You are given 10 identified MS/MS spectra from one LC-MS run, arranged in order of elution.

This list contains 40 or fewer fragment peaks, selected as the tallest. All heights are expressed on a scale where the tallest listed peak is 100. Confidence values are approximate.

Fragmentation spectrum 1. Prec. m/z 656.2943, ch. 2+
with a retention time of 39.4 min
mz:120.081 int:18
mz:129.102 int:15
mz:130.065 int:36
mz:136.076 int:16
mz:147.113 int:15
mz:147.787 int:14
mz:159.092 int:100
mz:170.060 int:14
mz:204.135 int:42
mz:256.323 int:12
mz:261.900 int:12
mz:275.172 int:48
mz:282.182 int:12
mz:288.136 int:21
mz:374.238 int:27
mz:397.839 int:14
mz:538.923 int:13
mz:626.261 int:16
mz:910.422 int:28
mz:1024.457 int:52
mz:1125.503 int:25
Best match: WTNC(cam)DNFVAGK [near certain]
Mods: carbamidomethylation on C4
Source protein: Probable endo-1,4-beta-xylanase B (xlnB, P87037)
Position in protein: 71-81
Protein's organism: Aspergillus oryzae
Fragment ions:
120.08 F immonium
129.10 y1-H2O
147.11 y1
159.09 W immonium
204.14 y2
275.17 y3
288.14 b2
374.24 y4
910.42 y8
1024.46 y9
1125.50 y10

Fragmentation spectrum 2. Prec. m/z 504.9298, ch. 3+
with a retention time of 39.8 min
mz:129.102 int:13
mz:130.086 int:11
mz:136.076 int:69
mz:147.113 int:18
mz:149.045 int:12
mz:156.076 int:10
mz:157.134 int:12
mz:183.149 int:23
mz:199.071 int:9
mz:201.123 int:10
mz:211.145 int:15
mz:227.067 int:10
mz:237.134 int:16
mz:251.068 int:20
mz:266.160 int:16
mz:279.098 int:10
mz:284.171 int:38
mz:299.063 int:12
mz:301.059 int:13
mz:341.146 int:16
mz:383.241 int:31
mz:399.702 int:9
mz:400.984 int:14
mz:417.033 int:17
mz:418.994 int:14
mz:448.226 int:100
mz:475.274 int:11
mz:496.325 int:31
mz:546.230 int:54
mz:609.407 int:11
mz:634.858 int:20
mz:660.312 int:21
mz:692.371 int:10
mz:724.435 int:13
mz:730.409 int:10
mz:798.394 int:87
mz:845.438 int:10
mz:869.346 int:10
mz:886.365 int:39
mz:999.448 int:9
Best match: EDYRPQDLIVHK [near certain]
Mods: none
Source protein: Formate dehydrogenase (AO090010000579, Q2TWF6)
Position in protein: 370-381
Protein's organism: Aspergillus oryzae
Fragment ions:
129.10 y1-H2O
130.09 y1-NH3
136.08 Y immonium
147.11 y1
227.07 b2-H2O
237.13 internal VH
266.16 y2-H2O
279.10 internal DY
284.17 y2
341.15 internal PQD
383.24 y3
475.27 y8 2+
496.33 y4
546.23 b4-H2O
609.41 y5
634.86 y10 2+
692.37 y11 2+
724.44 y6
886.37 b7-H2O
999.45 b8-H2O

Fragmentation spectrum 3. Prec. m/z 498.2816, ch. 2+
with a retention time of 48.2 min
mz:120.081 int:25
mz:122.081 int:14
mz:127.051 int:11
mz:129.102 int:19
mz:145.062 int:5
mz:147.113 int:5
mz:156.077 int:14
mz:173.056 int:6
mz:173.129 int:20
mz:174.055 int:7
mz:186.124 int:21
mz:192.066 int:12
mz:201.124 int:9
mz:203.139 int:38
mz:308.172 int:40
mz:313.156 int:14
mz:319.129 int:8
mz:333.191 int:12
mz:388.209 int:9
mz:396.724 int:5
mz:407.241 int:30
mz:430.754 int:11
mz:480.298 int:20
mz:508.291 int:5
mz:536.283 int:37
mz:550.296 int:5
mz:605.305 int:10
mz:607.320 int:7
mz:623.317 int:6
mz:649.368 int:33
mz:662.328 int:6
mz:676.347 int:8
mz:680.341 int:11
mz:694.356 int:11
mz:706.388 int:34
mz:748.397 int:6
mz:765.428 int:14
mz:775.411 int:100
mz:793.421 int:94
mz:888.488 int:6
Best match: VAHVELGSLA [near certain]
Mods: none
Source protein: DNA, SC005 (AO090005000231, Q2USZ4)
Position in protein: 124-133
Protein's organism: Aspergillus oryzae
Fragment ions:
127.05 internal GS-H2O
145.06 internal GS
173.13 internal SL-CO
201.12 internal SL
203.14 y2
308.17 b3
388.21 b8-H2O 2+
407.24 b4
508.29 a5
536.28 b5
649.37 b6
706.39 b7
765.43 a8
775.41 b8-H2O
793.42 b8
888.49 b9-H2O

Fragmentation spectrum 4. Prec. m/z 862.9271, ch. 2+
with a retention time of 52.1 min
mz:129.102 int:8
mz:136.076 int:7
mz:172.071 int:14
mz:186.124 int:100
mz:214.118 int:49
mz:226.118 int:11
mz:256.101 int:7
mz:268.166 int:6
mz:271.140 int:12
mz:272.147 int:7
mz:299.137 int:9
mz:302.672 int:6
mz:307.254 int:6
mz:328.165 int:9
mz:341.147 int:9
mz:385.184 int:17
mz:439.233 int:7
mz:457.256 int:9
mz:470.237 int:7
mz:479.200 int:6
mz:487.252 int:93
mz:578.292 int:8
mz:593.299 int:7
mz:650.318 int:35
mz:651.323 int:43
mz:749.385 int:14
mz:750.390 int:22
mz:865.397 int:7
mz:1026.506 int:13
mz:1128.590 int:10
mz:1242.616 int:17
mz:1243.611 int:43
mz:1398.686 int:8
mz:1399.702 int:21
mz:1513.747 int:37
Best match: NVNGVDTYIVYPQDK [very likely]
Mods: none
Source protein: DNA, SC003 (AO090003000393, Q2ULI9)
Position in protein: 26-40
Protein's organism: Aspergillus oryzae
Fragment ions:
129.10 y1-H2O
136.08 Y immonium
172.07 internal NG
186.12 a2
214.12 b2
226.12 internal PQ
271.14 internal VNG
328.17 b3
341.15 internal PQD
385.18 b4
487.25 y4
650.32 y5
749.39 y6

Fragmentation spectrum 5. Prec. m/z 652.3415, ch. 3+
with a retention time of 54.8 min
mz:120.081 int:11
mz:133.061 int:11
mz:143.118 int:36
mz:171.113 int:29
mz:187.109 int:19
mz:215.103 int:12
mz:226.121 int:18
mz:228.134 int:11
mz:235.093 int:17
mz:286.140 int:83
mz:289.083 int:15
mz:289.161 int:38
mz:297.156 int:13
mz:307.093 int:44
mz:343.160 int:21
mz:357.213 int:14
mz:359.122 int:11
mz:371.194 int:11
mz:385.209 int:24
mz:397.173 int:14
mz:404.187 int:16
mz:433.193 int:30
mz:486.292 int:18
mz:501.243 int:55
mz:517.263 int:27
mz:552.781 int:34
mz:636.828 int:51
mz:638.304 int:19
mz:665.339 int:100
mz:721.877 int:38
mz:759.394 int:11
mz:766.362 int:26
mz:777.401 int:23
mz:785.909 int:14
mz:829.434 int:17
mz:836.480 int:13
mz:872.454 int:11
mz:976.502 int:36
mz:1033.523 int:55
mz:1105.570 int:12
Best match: GIDVQLGPAAGPLGAHPDGGR [near certain]
Mods: none
Source protein: Probable beta-glucosidase A (bglA, Q2UUD6)
Position in protein: 137-157
Protein's organism: Aspergillus oryzae
Fragment ions:
143.12 a2
171.11 b2
187.11 internal DV-CO
215.10 internal DV
226.12 internal GPA
228.13 internal VQ
286.14 b3
289.16 y3
297.16 internal GPAA
343.16 internal DVQ
357.21 a4
385.21 b4
404.19 y4
501.24 y5
517.26 y11 2+
552.78 y12 2+
636.83 y14 2+
638.30 y6
665.34 y15 2+
721.88 y16 2+
766.36 y8
777.40 y17-NH3 2+
785.91 y17 2+
976.50 y10
1033.52 y11

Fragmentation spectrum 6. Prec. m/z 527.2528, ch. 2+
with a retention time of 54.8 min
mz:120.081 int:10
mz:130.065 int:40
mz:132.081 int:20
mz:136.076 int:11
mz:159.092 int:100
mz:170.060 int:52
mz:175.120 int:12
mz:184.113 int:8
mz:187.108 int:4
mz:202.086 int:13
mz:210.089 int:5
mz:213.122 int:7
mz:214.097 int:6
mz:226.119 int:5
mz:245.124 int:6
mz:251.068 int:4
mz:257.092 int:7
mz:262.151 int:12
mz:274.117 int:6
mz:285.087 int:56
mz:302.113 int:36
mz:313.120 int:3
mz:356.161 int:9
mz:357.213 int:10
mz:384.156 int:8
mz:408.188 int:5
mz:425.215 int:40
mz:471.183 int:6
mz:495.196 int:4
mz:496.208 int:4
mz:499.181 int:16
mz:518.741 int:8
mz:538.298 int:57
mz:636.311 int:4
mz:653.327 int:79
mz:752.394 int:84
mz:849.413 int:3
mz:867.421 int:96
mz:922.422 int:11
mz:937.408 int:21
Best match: WDVDLYSR [near certain]
Mods: none
Source protein: 1,3-beta-glucanosyltransferase (AO090001000635, Q2UMT1)
Position in protein: 112-119
Protein's organism: Aspergillus oryzae
Fragment ions:
136.08 Y immonium
159.09 W immonium
175.12 y1
245.12 y2-NH3
262.15 y2
274.12 a2
302.11 b2
408.19 y3-NH3
425.22 y3
518.74 p-NH3 2+
538.30 y4
653.33 y5
752.39 y6
849.41 y7-H2O
867.42 y7

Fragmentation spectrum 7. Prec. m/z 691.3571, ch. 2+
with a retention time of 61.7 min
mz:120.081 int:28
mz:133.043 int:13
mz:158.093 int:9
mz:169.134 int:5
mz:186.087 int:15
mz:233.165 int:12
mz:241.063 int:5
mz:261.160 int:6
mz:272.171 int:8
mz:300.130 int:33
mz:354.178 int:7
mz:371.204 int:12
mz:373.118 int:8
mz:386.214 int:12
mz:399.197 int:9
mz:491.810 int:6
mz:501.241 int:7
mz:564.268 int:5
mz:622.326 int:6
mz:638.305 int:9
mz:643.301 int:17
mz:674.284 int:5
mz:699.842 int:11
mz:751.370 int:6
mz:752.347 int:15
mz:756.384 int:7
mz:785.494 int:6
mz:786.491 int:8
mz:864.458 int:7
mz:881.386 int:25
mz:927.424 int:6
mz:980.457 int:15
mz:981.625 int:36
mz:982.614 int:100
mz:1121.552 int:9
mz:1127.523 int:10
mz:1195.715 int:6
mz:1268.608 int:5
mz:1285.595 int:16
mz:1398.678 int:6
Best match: IFEQLEGMSLSK [very likely]
Mods: none
Source protein: Beta-hexosaminidase (AO090005000639, Q2URY6)
Position in protein: 201-212
Protein's organism: Aspergillus oryzae
Fragment ions:
120.08 F immonium
233.17 a2
261.16 b2
501.24 b4-NH3
622.33 y6
751.37 y7
864.46 y8
1121.55 y10
1268.61 y11

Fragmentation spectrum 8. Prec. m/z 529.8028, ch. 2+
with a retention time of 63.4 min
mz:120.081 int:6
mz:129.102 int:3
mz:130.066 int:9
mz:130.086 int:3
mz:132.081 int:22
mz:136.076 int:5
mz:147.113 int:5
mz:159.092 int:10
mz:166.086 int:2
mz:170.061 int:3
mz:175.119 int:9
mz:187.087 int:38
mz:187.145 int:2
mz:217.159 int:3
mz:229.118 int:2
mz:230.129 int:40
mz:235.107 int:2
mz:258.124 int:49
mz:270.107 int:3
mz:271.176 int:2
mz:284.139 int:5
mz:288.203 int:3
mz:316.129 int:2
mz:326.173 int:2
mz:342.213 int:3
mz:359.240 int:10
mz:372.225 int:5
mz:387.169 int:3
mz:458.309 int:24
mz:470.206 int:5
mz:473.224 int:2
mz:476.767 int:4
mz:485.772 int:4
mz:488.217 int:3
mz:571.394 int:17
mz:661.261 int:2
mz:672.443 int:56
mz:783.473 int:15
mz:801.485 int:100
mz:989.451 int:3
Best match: AWETIVALR [near certain]
Mods: none
Source protein: Beta-hexosaminidase (AO090005000639, Q2URY6)
Position in protein: 64-72
Protein's organism: Aspergillus oryzae
Fragment ions:
159.09 W immonium
175.12 y1
230.13 a2
258.12 b2
271.18 y2-NH3
288.20 y2
316.13 internal WE
342.21 y3-NH3
359.24 y3
387.17 b3
458.31 y4
470.21 b4-H2O
485.77 y8-NH3 2+
488.22 b4
571.39 y5
672.44 y6
783.47 y7-H2O
801.49 y7

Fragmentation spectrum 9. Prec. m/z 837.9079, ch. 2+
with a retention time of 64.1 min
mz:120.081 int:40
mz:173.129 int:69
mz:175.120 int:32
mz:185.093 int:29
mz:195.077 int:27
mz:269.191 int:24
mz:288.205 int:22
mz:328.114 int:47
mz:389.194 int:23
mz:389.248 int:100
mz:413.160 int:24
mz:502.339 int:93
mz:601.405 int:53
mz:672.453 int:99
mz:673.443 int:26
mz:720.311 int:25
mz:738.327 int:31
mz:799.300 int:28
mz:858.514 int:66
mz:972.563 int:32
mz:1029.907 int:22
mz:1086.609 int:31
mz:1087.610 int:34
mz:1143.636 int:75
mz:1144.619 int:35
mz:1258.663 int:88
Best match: ETDADGNNWAVITLR [near certain]
Mods: none
Source protein: Cyanate hydratase (cyn1, Q2UAX9)
Position in protein: 137-151
Protein's organism: Aspergillus oryzae
Fragment ions:
175.12 y1
288.21 y2
328.11 b3-H2O
389.25 y3
502.34 y4
601.41 y5
672.45 y6
799.30 b8-H2O
858.51 y7
972.56 y8
1086.61 y9
1087.61 y9 isotope
1143.64 y10
1258.66 y11

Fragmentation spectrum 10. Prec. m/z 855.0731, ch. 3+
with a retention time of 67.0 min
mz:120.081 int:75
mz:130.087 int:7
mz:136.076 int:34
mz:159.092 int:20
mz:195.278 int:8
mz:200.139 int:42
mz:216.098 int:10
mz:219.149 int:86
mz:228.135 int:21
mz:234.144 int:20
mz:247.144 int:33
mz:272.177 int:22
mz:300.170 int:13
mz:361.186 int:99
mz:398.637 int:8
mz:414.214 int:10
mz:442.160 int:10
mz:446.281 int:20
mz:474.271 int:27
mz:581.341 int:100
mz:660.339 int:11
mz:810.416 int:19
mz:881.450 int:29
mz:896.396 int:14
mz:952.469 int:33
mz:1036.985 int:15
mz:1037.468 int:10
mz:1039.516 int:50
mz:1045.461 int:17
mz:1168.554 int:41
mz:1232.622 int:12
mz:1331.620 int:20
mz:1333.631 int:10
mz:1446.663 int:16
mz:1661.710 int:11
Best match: FVNIWLENTDYESAANDPHLSK [near certain]
Mods: none
Source protein: Acid phosphatase (AO090011000300, Q2U0U6)
Position in protein: 56-77
Protein's organism: Aspergillus oryzae
Fragment ions:
120.08 F immonium
130.09 y1-NH3
136.08 Y immonium
159.09 W immonium
200.14 internal NI-CO
216.10 internal NT
219.15 a2
228.14 internal NI
234.14 y2
247.14 b2
272.18 internal IW-CO
300.17 internal IW
361.19 b3
414.21 internal NIW
474.27 b4
581.34 y5
660.34 b5
810.42 y7
881.45 y8
952.47 y9
1039.52 y10
1045.46 y18 2+
1168.55 y11
1331.62 y12
1446.66 y13
1661.71 y15

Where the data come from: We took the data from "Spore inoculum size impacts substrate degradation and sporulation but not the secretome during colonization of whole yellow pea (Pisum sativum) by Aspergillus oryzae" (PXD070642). Organisms in this study: Lathyrus oleraceus and Aspergillus oryzae RIB40. The study asks how spore inoculum size affects solid-state fermentation of whole yellow pea by Aspergillus oryzae, grown for 7 days. Aqueous extracts of colonized peas from different inoculum sizes were compared by secretome proteomics, alongside enzyme assays, colonization, biomass loss and sporulation. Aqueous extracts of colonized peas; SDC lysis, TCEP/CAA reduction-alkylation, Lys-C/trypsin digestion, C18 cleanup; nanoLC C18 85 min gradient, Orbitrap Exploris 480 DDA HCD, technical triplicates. Conditions of this sample: material: aqueous extract of colonized pea; time: 7 days; medium: whole yellow pea (solid-state fermentation). Protease used: trypsin. The instrument in this experiment was Orbitrap Exploris 480.